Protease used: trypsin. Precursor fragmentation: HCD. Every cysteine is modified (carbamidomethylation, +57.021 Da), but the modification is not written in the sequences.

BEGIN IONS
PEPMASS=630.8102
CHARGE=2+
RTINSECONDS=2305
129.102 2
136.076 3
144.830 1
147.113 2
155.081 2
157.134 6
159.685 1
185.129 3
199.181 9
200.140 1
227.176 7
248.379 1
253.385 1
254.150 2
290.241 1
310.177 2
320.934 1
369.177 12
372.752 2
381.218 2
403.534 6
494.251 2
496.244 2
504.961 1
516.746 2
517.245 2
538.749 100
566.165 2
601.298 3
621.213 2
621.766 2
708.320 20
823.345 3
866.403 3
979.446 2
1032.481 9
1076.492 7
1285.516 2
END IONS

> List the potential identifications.
ALPGVDPN[+0.9840]DFSK
Certainty: 99%
Runners-up: none

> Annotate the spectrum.
ion	m/z
y1 +K	147.113
y3 +FS	381.218
y4 +D	496.244
y6 +PN[+0.9840]	708.320
y7 +D	823.345
y9 +GV	979.446
y10 +P	1076.492
y10^2	538.749
b2 +AL	185.129
y1-H2O	129.102
a2	157.134
int PG	155.081
int PGV	254.150
int PGVD	369.177

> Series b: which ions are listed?
b2.